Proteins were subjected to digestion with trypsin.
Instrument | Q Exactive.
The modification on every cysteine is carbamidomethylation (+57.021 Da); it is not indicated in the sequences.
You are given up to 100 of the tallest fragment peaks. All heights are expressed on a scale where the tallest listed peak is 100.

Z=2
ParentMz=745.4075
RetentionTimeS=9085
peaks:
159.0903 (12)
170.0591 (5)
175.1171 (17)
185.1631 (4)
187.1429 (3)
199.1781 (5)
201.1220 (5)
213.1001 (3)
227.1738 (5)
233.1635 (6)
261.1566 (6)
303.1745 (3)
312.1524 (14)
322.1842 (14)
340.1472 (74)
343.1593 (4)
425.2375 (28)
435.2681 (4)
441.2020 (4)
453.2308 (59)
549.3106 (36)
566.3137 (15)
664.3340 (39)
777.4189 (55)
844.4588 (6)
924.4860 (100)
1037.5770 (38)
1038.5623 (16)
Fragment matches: 175.1171 is y1+ | 322.1842 is y2+ | 435.2681 is y3+ | 549.3106 is y4+ | 664.3340 is y5+ | 777.4189 is y6+ | 924.4860 is y7+ | 1037.5770 is y8+ | 340.1472 is b3+ | 453.2308 is b4+ | 566.3137 is b5+ | 312.1524 is a3+ | 425.2375 is a4+ | 199.1781 is internal LL-CO | 227.1738 is internal LL | 233.1635 is internal LF-CO | 261.1566 is internal LF | 343.1593 is internal IDN
Proposed peptide: (-17.03)-QEVLLFIDNIFR (confidence 0.99)
Modified residues: cyclisation to pyroglutamate on the N-terminus
Molecular formula: C71H108N16O19
Share of listed intensity explained: 90%
Cleavages seen: 9 of 11
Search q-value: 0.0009
Measured neutral mass: 1488.800 Da
Order taken from the database: Q1-V3